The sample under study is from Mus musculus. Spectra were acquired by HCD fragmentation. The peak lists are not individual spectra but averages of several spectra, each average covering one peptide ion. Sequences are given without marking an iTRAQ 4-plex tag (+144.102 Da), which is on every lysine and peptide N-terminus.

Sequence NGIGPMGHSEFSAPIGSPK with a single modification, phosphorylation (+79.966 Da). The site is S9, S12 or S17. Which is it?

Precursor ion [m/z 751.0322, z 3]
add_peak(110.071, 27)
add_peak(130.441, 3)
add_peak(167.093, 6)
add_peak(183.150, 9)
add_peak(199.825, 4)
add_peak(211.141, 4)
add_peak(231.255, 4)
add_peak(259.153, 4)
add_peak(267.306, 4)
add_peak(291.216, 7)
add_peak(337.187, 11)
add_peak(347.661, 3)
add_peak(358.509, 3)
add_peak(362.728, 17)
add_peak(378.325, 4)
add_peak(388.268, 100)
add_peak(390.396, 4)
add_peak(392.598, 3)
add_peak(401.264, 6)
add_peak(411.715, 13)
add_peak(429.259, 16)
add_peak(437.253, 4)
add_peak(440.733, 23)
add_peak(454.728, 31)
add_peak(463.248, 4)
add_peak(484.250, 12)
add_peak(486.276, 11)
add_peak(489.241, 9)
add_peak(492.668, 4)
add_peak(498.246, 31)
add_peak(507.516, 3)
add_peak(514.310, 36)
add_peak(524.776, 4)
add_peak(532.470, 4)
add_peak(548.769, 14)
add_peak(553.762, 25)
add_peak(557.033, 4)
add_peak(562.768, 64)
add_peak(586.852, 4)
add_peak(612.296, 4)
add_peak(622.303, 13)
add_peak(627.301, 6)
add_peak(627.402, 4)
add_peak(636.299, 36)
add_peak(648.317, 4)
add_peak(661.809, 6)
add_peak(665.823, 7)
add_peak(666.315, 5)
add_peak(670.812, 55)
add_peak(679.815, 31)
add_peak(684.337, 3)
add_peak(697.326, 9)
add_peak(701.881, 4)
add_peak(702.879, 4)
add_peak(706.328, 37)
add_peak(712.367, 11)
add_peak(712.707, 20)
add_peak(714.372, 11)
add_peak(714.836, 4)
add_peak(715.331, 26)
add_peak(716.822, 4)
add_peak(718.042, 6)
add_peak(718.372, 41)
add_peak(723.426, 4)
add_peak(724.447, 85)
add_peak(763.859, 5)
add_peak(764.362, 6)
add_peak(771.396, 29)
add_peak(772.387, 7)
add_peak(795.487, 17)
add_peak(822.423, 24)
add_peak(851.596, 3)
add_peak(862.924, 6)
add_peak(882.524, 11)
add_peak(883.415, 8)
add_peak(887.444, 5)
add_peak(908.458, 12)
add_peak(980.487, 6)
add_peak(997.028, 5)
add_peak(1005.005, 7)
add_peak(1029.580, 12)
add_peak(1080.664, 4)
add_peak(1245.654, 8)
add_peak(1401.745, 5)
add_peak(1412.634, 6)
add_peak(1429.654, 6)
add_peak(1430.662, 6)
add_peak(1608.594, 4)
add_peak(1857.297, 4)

Looking at b12++ at 679.815, b13++ at 715.331 and y6+ at 822.423, the match is with S17, not with S12. b9++ at 498.246, b10++ at 562.768 and b11++ at 636.299: consistent with S17, not with S9. The peptide is NGIGPMGHSEFSAPIGS(ph)PK, with the modification on S17.

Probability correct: 99%
Assigned peaks:
immonium H 110.071
PI-CO internal 183.150
PI internal 211.141
b1+ 259.153
y1+ 291.216
y6-H3PO4++ 362.728
y2+ 388.268
a3+ 401.264
y6++ 411.715
b3+ 429.259
b8++ 454.728
b4+ 486.276
b9-H2O++ 489.241
b9++ 498.246
y4-H3PO4+ 514.310
b10-H2O++ 553.762
b10++ 562.768
y4+ 612.296
b11-H2O++ 627.301
y5-H3PO4+ 627.402
b11++ 636.299
b12-H2O++ 670.812
b12++ 679.815
b13-H2O++ 706.328
b6+ 714.372
b13++ 715.331
precursor-H3PO4+++ 718.372
y6-H3PO4+ 724.447
b14++ 763.859
b14++ isotope 764.362
b7+ 771.396
b7+ isotope 772.387
y7-H3PO4+ 795.487
y6+ 822.423
y16-H3PO4++ 862.924
y8-H3PO4+ 882.524
y15++ 883.415
b8+ 908.458
y8+ 980.487
y9-H3PO4+ 1029.580
y11-H3PO4+ 1245.654
b13-NH3+ 1412.634
b13+ 1429.654
b13+ isotope 1430.662